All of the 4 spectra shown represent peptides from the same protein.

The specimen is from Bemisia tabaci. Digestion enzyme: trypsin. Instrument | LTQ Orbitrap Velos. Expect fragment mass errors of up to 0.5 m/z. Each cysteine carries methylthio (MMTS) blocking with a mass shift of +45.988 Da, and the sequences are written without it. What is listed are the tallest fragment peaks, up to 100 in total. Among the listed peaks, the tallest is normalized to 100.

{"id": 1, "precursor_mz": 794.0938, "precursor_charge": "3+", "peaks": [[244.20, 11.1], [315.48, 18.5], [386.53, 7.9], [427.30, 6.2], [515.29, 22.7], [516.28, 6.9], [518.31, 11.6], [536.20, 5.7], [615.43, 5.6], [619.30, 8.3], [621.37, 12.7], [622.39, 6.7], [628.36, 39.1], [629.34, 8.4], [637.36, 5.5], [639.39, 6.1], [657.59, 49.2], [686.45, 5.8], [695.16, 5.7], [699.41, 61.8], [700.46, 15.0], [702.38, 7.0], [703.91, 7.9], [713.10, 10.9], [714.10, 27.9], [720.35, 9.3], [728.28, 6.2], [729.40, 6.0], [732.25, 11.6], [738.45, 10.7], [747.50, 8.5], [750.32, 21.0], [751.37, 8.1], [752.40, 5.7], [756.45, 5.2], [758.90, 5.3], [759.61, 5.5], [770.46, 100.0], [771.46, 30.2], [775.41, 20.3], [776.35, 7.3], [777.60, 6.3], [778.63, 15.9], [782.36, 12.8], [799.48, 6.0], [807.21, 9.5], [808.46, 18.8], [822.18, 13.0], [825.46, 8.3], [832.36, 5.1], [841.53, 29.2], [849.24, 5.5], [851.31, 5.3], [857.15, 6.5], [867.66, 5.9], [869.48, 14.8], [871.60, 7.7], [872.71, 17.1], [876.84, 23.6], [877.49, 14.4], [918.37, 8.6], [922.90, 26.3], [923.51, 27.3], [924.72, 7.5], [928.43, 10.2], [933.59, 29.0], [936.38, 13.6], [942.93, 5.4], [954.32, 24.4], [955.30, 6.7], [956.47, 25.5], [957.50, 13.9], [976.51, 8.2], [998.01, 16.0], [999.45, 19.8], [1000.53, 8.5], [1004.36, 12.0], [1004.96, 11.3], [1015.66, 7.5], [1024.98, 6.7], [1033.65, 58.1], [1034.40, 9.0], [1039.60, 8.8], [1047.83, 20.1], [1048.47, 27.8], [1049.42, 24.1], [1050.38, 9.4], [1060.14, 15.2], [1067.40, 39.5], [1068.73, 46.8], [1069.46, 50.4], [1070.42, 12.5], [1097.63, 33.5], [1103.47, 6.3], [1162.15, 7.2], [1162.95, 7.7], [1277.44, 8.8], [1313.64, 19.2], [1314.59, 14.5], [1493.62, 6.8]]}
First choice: SVVSYTTSEIPLFSVAAIEAAPK
Match probability: 0.99
Lower-ranked matches: none close
Explained peaks: 244.20 = y2+; 515.29 = y5+; 516.28 = y5+ 13C; 518.31 = b5-H2O+; 536.20 = b5+; 619.30 = b6-H2O+; 628.36 = y6+; 629.34 = y6+ 13C; 637.36 = b6+; 639.39 = b12++; 657.59 = y13++; 699.41 = y7+; 700.46 = y7+ 13C; 703.91 = b13-H2O++; 713.10 = b13++; 714.10 = y14++; 720.35 = b7-H2O+; 738.45 = b7+; 747.50 = b14-H2O++; 756.45 = b14++; 770.46 = y8+; 771.46 = y8+ 13C; 778.63 = y15++; 822.18 = y16++; 825.46 = b8+; 841.53 = b16++; 869.48 = y9+; 872.71 = y17++; 876.84 = b17++; 922.90 = y18++; 933.59 = b18++; 936.38 = b9-H2O+; 954.32 = b9+; 955.30 = b9+ 13C; 956.47 = y10+; 957.50 = y10+ 13C; 998.01 = b19++; 1004.96 = y19++; 1033.65 = b20++; 1048.47 = y20++; 1060.14 = b21-H2O++; 1067.40 = b10+; 1069.46 = b21++; 1097.63 = y21++; 1103.47 = y11+; 1313.64 = y13+; 1314.59 = y13+ 13C

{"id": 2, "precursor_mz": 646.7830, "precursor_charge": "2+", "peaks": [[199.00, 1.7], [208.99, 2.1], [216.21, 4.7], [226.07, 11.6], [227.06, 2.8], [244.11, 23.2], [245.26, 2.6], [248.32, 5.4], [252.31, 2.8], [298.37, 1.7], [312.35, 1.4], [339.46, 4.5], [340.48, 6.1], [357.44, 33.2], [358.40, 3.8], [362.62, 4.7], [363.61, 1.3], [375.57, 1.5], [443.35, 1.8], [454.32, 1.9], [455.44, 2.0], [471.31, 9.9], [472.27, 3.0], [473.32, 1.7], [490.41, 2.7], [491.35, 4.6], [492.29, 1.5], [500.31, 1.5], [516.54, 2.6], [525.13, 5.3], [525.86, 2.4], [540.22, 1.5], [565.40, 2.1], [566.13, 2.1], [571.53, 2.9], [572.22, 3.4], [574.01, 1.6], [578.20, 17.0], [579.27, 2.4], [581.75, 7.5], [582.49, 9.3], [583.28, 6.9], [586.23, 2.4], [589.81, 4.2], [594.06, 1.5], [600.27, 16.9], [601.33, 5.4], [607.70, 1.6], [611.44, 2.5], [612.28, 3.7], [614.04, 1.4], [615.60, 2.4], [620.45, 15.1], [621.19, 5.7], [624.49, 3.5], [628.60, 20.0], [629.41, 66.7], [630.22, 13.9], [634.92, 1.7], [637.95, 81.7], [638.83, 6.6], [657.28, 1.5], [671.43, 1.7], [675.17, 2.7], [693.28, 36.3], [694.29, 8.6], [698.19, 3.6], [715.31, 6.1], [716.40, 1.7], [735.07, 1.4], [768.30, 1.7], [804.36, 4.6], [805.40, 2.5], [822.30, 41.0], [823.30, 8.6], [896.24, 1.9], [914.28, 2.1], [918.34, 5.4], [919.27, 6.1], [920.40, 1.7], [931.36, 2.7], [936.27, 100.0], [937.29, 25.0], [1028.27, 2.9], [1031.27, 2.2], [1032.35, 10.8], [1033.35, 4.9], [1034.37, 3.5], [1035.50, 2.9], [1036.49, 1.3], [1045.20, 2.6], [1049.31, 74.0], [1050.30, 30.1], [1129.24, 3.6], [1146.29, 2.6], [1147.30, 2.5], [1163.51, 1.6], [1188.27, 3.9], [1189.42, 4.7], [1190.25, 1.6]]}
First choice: NELNEDSENTK
Match probability: 0.99
Lower-ranked matches: none close
Explained peaks: 216.21 = a2+; 226.07 = b2-H2O+; 244.11 = b2+; 248.32 = y2+; 357.44 = b3+; 358.40 = b3+ 13C; 471.31 = b4+; 472.27 = b4+ 13C; 491.35 = y4+; 492.29 = y4+ 13C; 578.20 = y5+; 579.27 = y5+ 13C; 600.27 = b5+; 601.33 = b5+ 13C; 637.95 = prec-H2O++; 693.28 = y6+; 694.29 = y6+ 13C; 698.19 = b6-NH3+; 715.31 = b6+; 716.40 = b6+ 13C; 804.36 = y7-H2O+; 822.30 = y7+; 823.30 = y7+ 13C; 914.28 = b8-NH3+; 918.34 = y8-H2O+; 919.27 = y8-NH3+; 920.40 = y8-NH3+ 13C; 931.36 = b8+; 936.27 = y8+; 937.29 = y8+ 13C; 1028.27 = b9-NH3+; 1032.35 = y9-NH3+; 1033.35 = y9-NH3+ 13C; 1049.31 = y9+; 1050.30 = y9+ 13C; 1146.29 = b10+

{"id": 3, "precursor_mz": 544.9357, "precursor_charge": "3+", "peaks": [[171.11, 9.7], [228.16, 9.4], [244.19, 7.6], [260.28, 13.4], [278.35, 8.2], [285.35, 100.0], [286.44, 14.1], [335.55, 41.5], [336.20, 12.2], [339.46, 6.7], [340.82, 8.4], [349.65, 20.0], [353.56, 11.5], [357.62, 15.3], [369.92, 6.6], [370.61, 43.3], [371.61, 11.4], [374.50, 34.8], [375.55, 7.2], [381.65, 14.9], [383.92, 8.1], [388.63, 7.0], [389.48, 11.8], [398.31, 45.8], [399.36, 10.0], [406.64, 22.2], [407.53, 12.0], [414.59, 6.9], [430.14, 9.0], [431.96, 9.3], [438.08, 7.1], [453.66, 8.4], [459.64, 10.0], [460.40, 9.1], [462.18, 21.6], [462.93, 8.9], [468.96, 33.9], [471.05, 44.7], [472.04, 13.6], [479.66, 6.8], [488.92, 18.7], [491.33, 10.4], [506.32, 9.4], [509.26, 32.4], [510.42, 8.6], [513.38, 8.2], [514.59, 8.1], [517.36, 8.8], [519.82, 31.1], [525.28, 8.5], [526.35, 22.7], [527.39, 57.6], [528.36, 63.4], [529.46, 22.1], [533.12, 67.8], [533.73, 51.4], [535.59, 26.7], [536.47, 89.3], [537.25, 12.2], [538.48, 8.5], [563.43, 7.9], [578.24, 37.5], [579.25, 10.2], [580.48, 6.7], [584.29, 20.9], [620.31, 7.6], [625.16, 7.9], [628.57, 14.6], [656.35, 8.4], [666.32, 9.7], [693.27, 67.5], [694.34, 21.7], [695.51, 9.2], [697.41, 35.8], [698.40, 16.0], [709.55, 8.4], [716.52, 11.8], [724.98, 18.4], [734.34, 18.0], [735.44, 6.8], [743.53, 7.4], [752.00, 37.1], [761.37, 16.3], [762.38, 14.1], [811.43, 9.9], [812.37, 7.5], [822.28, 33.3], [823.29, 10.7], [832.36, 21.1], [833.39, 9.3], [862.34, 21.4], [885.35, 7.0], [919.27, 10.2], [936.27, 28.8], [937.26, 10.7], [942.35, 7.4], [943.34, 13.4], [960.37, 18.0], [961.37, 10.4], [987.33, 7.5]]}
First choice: AIRNELNEDSENTK
Match probability: 0.90
Lower-ranked matches: none close
Explained peaks: 171.11 = b3++; 228.16 = b4++; 468.96 = y8++; 471.05 = b8++; 491.33 = y4+; 525.28 = y9++; 528.36 = b9++; 578.24 = y5+; 579.25 = y5+ 13C; 584.29 = b5+; 693.27 = y6+; 694.34 = y6+ 13C; 697.41 = b6+; 698.40 = b6+ 13C; 724.98 = y12++; 811.43 = b7+; 822.28 = y7+; 823.29 = y7+ 13C; 936.27 = y8+; 937.26 = y8+ 13C

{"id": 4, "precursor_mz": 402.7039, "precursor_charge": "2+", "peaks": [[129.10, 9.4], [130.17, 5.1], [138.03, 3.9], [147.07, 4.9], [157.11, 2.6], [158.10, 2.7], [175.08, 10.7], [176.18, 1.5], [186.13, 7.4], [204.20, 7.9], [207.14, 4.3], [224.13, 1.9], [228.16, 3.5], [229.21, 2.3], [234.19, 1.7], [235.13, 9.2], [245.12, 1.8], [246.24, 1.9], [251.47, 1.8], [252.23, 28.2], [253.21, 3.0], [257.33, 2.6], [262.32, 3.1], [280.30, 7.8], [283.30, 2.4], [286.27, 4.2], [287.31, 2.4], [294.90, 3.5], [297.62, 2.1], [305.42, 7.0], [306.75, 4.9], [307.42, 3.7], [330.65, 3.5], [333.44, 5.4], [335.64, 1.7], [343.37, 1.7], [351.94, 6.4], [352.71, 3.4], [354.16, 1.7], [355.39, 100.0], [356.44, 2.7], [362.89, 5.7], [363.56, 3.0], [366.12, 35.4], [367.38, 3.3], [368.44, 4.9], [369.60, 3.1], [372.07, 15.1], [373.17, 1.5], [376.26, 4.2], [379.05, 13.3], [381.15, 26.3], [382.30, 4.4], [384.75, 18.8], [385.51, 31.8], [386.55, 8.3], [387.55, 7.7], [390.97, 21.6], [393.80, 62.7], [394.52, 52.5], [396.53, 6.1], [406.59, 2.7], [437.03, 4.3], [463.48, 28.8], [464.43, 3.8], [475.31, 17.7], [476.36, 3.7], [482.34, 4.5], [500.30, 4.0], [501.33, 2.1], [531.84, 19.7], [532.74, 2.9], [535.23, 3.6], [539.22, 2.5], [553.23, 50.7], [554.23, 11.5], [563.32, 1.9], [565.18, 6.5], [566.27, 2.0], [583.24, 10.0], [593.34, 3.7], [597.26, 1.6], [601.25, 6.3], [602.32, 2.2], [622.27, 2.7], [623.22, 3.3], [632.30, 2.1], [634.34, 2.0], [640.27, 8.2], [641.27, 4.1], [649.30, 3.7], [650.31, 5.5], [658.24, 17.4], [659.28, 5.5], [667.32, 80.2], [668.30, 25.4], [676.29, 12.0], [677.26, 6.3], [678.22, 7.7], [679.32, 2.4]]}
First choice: HNFTTGK
Match probability: 0.99
Lower-ranked matches: none close
Explained peaks: 129.10 = y1-H2O+; 147.07 = y1+; 204.20 = y2+; 235.13 = b2-NH3+; 252.23 = b2+; 381.15 = b3-H2O+; 393.80 = prec-H2O++; 394.52 = prec-NH3++; 500.30 = b4+; 535.23 = y5-H2O+; 553.23 = y5+; 554.23 = y5+ 13C; 583.24 = b5-H2O+; 601.25 = b5+; 602.32 = b5+ 13C; 640.27 = b6-H2O+; 649.30 = y6-H2O+; 658.24 = b6+; 659.28 = b6+ 13C; 667.32 = y6+; 668.30 = y6+ 13C

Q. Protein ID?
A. ATP synthase subunit gamma (BEMITA_LOCUS2907, A0A9P0A374).

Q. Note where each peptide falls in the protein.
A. AIRNELNEDSENTK (110-123), NELNEDSENTK (113-123), HNFTTGK (170-176), SVVSYTTSEIPLFSVAAIEAAPK (184-206).

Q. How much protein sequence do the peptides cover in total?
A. 44 of 289 residues covered (15%).